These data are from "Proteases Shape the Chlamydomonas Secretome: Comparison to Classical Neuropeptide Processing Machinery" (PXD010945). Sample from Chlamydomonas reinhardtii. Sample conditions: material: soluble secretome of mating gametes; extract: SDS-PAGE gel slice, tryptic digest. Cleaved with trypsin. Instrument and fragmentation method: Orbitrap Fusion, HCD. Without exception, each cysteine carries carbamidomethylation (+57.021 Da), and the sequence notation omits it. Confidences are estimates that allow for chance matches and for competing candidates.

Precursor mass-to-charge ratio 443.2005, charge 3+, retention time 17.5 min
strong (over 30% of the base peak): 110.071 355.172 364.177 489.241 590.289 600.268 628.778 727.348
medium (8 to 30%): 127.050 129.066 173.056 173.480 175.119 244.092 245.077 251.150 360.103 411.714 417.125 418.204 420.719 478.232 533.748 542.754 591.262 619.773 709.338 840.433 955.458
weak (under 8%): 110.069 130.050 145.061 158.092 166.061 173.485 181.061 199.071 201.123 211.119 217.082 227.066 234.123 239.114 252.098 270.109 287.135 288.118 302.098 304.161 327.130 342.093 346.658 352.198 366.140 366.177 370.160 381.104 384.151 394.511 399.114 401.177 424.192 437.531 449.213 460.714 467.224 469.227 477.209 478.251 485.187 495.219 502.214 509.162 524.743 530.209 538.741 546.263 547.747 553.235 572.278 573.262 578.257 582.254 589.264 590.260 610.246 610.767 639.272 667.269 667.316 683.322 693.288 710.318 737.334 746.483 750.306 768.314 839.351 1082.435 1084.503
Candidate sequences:
1. AGDEDIHTANER	99%
Chemical formula: C52H82N18O23
Calculated monoisotopic mass: 1326.5800 Da
Precursor error: -0.3 ppm
Share of listed intensity explained: 84%
Cleavages seen: 11 of 11
Measured neutral mass: 1326.580 Da
Stretches of unproven order: none
Assigned peaks:
m/z 175.119: y1
m/z 304.161: y2
m/z 418.204: y3
m/z 489.241: y4
m/z 590.289: y5
m/z 727.348: y6
m/z 364.177: y6++
m/z 840.433: y7
m/z 420.719: y7++
m/z 955.458: y8
m/z 478.232: y8++
m/z 1084.503: y9
m/z 542.754: y9++
m/z 600.268: y10++
m/z 628.778: y11++
m/z 129.066: b2
m/z 244.092: b3
m/z 839.351: b8
m/z 158.092: y1-NH3
m/z 287.135: y2-NH3
m/z 401.177: y3-NH3
m/z 572.278: y5-H2O
m/z 573.262: y5-NH3
m/z 709.338: y6-H2O
m/z 710.318: y6-NH3
m/z 355.172: y6-H2O++
m/z 411.714: y7-H2O++
m/z 469.227: y8-H2O++
m/z 533.748: y9-H2O++
m/z 591.262: y10-H2O++
m/z 619.773: y11-H2O++
m/z 145.061: internal GD-CO
m/z 173.056: internal GD
m/z 211.119: internal HT-CO
m/z 217.082: internal DE-CO
m/z 227.066: internal DE-H2O
m/z 239.114: internal HT
m/z 245.077: internal DE
m/z 251.150: internal IH
m/z 302.098: internal GDE
m/z 342.093: internal DED-H2O
m/z 352.198: internal IHT
m/z 360.103: internal DED
m/z 366.177: internal DIH
m/z 417.125: internal GDED
m/z 424.192: internal HTAN
m/z 467.224: internal DIHT
m/z 495.219: internal EDIH
m/z 110.071: immonium H